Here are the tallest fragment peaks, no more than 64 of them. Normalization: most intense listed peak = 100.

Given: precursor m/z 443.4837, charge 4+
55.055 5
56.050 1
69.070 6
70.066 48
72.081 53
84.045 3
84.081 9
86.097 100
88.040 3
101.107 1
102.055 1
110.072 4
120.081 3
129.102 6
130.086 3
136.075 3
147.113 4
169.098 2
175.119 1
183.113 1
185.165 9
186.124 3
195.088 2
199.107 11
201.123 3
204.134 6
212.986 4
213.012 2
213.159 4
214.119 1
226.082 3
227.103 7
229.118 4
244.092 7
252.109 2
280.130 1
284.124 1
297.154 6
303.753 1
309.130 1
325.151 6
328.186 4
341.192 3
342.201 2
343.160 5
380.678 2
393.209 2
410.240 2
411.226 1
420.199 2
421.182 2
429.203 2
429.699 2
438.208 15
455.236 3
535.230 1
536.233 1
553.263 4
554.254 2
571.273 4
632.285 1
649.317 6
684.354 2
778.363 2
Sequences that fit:
1) ENVIDLVIPEGHNHGK 99%
Elemental formula: C77H123N23O25
Calculated monoisotopic mass: 1769.9060 Da
Error: -0.2 ppm
Share of listed intensity explained: 89%
Bond coverage: 12 of 15
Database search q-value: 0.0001
Source protein: acetyl-CoA carboxytransferase (R53137_KAKDMLNK_00833, A0ABN9YUF3)
Residues: 215-230
Protein's organism: Fructobacillus tropaeoli
Precursor neutral mass: 1769.906 Da
Stretches of unproven order: I4-D5, V7-I8, G11-H12
Ion assignments: 147.11 = y1+ +K | 204.13 = y2+ +G | 341.19 = y3+ +H | 455.24 = y4+ +N | 649.32 = y6+ +GH | 778.36 = y7+ +E | 438.21 = y8++ +P | 411.23 = y15++++ | 244.09 = b2+ +EN | 343.16 = b3+ +V | 571.27 = b5+ +ID | 684.35 = b6+ +L | 129.10 = y1-H2O+ | 130.09 = y1-NH3+ | 186.12 = y2-H2O+ | 632.29 = y6-NH3+ | 380.68 = y7-H2O++ | 429.20 = y8-H2O++ | 429.70 = y8-NH3++ | 226.08 = b2-H2O+ | 325.15 = b3-H2O+ | 553.26 = b5-H2O+ | 102.06 = a1+ | 185.17 = internal VI-CO | 195.09 = internal GH | 199.11 = internal PE-CO | 201.12 = internal ID-CO | 213.16 = internal VI | 214.12 = internal NV | 227.10 = internal PE | 229.12 = internal ID | 252.11 = internal HN | 284.12 = internal PEG | 309.13 = internal GHN | 328.19 = internal VID | 342.20 = internal IDL | 421.18 = internal PEGH | 70.07 = immonium P | 72.08 = immonium V | 84.05 = immonium E-H2O | 84.08 = immonium K-NH3 | 86.10 = immonium L/I | 88.04 = immonium D | 101.11 = immonium K | 110.07 = immonium H

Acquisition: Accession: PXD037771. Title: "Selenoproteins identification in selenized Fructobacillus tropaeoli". Biological source: Fructobacillus tropaeoli. Conditions of this sample: strain: CRL 2034; material: cell-free extract; medium: MRSf; time: 24 h growth; extract: size-exclusion chromatography selenium peak fraction, trypsin digest. Peptides were produced with trypsin as the protease. Fragmentation was carried out by HCD, with Q Exactive HF as the instrument.